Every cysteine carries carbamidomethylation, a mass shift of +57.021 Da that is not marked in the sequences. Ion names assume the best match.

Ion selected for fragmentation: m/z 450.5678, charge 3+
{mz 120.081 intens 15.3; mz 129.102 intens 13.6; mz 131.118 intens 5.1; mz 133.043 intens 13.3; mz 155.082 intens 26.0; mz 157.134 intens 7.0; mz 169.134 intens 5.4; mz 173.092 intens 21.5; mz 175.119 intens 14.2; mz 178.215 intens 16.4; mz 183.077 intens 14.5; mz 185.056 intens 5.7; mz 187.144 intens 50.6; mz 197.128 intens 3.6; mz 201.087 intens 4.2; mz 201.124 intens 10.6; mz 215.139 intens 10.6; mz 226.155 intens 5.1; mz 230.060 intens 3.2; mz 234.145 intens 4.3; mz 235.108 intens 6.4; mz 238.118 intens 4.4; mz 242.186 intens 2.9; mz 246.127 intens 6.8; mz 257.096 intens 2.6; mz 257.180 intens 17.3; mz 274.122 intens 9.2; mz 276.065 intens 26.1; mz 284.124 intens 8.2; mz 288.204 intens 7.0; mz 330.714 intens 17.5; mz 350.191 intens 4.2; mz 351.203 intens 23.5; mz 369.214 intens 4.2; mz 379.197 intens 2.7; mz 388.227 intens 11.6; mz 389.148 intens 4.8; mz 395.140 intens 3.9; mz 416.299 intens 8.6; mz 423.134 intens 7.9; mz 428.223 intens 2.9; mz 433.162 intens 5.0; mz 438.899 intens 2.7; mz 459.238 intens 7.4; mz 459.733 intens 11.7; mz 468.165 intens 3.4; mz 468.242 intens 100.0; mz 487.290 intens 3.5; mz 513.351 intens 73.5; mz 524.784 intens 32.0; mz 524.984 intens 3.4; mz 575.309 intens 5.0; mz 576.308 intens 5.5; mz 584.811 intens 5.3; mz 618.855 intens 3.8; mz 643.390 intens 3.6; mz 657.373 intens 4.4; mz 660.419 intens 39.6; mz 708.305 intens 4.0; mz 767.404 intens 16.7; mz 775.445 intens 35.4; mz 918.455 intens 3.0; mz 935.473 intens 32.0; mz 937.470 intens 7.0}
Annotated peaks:
imm(F) 120.081
imm(C(cam)) 133.043
a2 173.092
y1 175.119
b2-H2O 183.077
int TL-CO 187.144
int TL-H2O 197.128
b2 201.087
int TL 215.139
int PK 226.155
int KI 242.186
int LC-CO 246.127
y4^2 257.180
int LC 274.122
int CD 276.065
b3-H2O 284.124
y2 288.204
y5^2 330.714
y8^3 350.191
y6^2 388.227
int LCD 389.148
y3 416.299
int CDF 423.134
y7-H2O^2 459.238
y7-NH3^2 459.733
y7^2 468.242
y4 513.351
y8^2 524.784
y9^2 575.309
y5-NH3 643.390
y5 660.419
y6 775.445
y7-NH3 918.455
y7 935.473
Sequence: EATLCDFPKIR
How sure: firm
Elemental formula: C59H96N16O18S | Precursor error: +0.5 ppm | Intensity explained: 75% | Cleavages seen: 9 of 10 | Order not fixed by the main ion series: E1-A2

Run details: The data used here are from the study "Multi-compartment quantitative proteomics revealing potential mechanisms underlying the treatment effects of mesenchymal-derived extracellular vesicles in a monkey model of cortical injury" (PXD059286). Biological source: Macaca mulatta. High Select depletion of abundant plasma proteins, detergent-cocktail extraction, precipitation and on-pellet trypsin digestion (SEPOD); nano-LC on 65 cm CSH C18 column, 180 min gradient, Orbitrap Fusion Lumos DDA, 240k MS1, HCD MS2 in Orbitrap. Recorded for this sample: material: depleted plasma; health: cortical injury of primary motor cortex; time: 14 days after injury (before second infusion). Cleavage enzyme: trypsin. Setup: Orbitrap Fusion Lumos, HCD.